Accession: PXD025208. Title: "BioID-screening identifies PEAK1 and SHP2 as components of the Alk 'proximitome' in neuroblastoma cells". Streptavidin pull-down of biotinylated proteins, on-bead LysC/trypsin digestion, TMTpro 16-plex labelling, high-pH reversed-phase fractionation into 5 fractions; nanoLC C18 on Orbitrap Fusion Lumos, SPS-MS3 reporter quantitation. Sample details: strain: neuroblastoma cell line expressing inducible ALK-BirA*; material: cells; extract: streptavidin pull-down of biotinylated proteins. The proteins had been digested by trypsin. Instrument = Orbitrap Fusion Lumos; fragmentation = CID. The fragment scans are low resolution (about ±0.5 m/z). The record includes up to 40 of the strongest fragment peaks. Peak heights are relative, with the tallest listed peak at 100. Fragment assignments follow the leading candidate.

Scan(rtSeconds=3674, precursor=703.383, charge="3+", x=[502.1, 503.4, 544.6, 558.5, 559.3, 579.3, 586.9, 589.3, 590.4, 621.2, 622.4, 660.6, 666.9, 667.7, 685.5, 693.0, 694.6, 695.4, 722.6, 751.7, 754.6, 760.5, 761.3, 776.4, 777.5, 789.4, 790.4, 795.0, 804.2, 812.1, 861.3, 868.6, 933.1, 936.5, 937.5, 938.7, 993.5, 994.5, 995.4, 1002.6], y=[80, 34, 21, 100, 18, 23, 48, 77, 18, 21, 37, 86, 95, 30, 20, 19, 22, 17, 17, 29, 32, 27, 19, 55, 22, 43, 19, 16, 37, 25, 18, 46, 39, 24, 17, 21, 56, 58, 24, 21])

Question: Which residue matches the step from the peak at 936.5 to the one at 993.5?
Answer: The two peaks differ by 57.0; this matches glycine (G), residue mass 57.0.

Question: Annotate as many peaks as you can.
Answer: 589.3: y7 | 789.4: y9 | 936.5: y10 | 993.5: y11 | 666.9: y14++ | 776.4: b4 | 1002.6: b6 | 558.5: b7++ | 586.9: b8++ | 660.6: b9++ | 760.5: b11++ | 804.2: b12++ | 795.0: b12-H2O++ | 502.1: b6++ or y6 | 590.4: y7 isotope | 777.5: b4 isotope | 790.4: y9 isotope | 937.5: y10 isotope

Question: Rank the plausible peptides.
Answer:
#1 VEK(tmtpro)DPELGFSISGGVGGR [0.99]